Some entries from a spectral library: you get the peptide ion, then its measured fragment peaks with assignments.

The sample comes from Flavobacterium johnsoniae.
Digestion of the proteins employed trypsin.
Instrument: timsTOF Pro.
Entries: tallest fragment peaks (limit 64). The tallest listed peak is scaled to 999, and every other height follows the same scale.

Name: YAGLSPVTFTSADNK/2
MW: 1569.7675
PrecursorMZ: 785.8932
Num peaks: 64
235.108 29 b2
258.144 20 internal GLS
292.129 157 b3
341.147 21
361.157 38
377.220 156 a4
378.218 35
379.154 31
385.208 20 internal SPVT
394.156 14
403.196 14
405.216 82 b4
429.217 21
446.241 70
447.222 35 y4
464.249 81 a5
474.236 100 b5-H2O
492.247 124 b5
495.222 33
534.253 72 y5
538.264 15
538.759 23
540.774 42
546.297 27 internal PVTFT
584.294 21
589.289 18
632.313 18
635.299 70 y6
643.271 16
671.282 17
688.369 49 b7
704.366 44 y14^2+
721.282 24
764.350 26
778.392 37
782.370 113 y7
787.906 19
789.421 56 b8
819.392 38
883.417 175 y8
911.386 21
929.463 15
931.463 17
936.486 28 b9
950.570 17
982.488 39 y9
1061.520 21 y10-H2O
1062.507 18 y10-NH3
1075.521 16
1076.511 82
1079.538 999 y10
1148.558 45 y11-H2O
1152.564 14
1166.573 573 y11
1279.638 25
1287.583 21
1318.660 38 y13-H2O
1336.677 50 y13
1390.704 17
1409.733 23
1552.772 128
1570.773 526 p
1574.569 15
2024.107 17
Estimated probability: 99%

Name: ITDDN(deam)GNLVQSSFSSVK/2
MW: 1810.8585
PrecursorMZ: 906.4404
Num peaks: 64
213.160 45
374.120 51
400.169 51
450.208 44
460.177 51
489.853 56
528.815 61
556.074 50
560.218 63 b5
562.224 89
569.318 45
583.307 58
618.215 116
639.356 48
654.356 65
669.659 51
670.331 99
676.165 50
712.284 49
712.369 62
721.408 63
722.271 44
727.332 256
730.448 42
731.283 89 b7
736.821 70
740.346 46
741.375 249 y7
749.383 61
768.396 47
794.841 76
801.345 47
811.376 57
822.410 42
824.882 43
826.409 88
830.343 88
831.467 42
838.949 50
844.365 154 b8
849.890 81 y16^2+
853.935 48
857.891 70
862.800 60
869.436 83 y8
870.443 216
881.402 49
898.862 74
944.445 82
963.292 49
965.452 59
968.499 92 y9
1085.514 42
1131.583 52
1202.613 46
1289.499 49
1584.792 266
1597.723 152 y15
1700.778 78
1767.780 159
1794.823 156
1797.589 124
1812.888 999
1815.872 753
Estimated probability: 95%

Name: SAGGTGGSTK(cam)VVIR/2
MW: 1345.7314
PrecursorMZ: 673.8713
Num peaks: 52
273.118 29 b4
328.147 28
356.160 12 b5-H2O
367.173 17
381.235 16
385.187 14
387.269 69 y3
403.197 11
413.181 16 b6-H2O
443.193 12
452.184 21
486.331 37 y4
511.219 17
537.816 69 y10^2+
543.817 14
548.320 16
557.236 37 b8-H2O
557.822 37 y11-NH3^2+
566.330 11 y11^2+
573.831 16
577.332 31
590.303 15
621.359 17 y13-H2O^2+
630.860 17
640.253 15
642.358 23
647.852 12
671.455 61 y5
676.194 14
737.300 15
772.493 47 y6
788.435 10
815.523 14
859.532 64 y7
873.438 12
902.488 14
916.564 99 y8
957.563 22
973.581 138 y9
1055.508 25
1058.531 14
1074.614 26 y10
1131.649 34 y11
1132.654 77
1171.670 91
1172.612 11 b13
1188.652 365 y12
1189.689 157
1190.672 16
1259.709 78 y13
1328.725 260
1346.742 999
Estimated probability: 90%